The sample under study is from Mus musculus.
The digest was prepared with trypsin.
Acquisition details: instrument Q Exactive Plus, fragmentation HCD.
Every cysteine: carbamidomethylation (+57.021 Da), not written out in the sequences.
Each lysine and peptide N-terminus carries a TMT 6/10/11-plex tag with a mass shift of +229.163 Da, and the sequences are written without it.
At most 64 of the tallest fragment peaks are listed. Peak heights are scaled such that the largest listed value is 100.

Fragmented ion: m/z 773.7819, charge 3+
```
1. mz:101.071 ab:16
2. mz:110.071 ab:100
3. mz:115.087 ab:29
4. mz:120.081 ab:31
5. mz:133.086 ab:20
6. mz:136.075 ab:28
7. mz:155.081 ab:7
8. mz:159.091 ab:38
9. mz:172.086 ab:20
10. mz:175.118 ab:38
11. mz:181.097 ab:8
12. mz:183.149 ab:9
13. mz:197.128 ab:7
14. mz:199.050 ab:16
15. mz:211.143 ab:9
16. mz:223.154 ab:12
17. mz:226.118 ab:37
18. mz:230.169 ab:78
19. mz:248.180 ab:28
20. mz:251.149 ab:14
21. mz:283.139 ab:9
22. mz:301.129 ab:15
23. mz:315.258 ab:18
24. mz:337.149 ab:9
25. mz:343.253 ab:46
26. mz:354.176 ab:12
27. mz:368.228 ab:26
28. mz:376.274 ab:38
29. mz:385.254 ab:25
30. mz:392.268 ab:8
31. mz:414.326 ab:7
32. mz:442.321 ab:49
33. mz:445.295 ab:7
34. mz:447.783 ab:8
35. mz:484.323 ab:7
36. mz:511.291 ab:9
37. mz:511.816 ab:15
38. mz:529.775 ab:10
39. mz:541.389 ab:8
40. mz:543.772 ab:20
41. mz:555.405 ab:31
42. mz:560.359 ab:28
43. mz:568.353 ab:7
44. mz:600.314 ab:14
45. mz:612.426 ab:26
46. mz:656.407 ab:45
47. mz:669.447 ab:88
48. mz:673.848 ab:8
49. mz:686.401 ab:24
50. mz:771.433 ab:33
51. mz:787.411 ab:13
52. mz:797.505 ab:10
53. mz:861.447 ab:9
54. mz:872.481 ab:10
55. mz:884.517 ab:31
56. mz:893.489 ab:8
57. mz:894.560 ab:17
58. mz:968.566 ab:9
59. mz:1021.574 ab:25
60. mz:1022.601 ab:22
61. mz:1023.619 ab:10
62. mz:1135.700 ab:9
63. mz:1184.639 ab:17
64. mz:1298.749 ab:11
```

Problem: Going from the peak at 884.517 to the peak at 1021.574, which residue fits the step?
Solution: The spacing comes out at 137.057. That corresponds to histidine (H), residue mass 137.059.

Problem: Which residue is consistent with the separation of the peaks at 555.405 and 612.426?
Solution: A gap of 57.021 fits glycine (G), residue mass 57.021.

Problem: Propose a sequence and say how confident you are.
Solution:
- LVIGGPQQLYHLDATVPLR	99%

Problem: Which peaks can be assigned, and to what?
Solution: 175.12 -> y_1, 385.25 -> y_3, 484.32 -> y_4, 656.41 -> y_6, 771.43 -> y_7, 884.52 -> y_8, 1021.57 -> y_9, 511.29 -> y_9(2+), 1184.64 -> y_10, 343.25 -> b_1, 442.32 -> b_2, 555.41 -> b_3, 612.43 -> b_4, 669.45 -> b_5, 894.56 -> b_7, 1135.70 -> b_9, 368.23 -> y_3-17, 315.26 -> a_1, 414.33 -> a_2, 155.08 -> internal-GP, 183.15 -> internal-PL-28, 197.13 -> internal-VP, 211.14 -> internal-PL, 223.15 -> internal-HL-28, 226.12 -> internal-PQ, 251.15 -> internal-HL, 283.14 -> internal-GPQ, 301.13 -> internal-YH, 354.18 -> internal-PQQ, 101.07 -> immonium Q, 110.07 -> immonium H, 136.08 -> immonium Y, 230.17 -> intact tag

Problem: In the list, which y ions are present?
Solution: y1, y3, y4, y6, y7, y8, y9 and y10.

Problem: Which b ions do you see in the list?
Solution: b1, b2, b3, b4, b5, b7 and b9.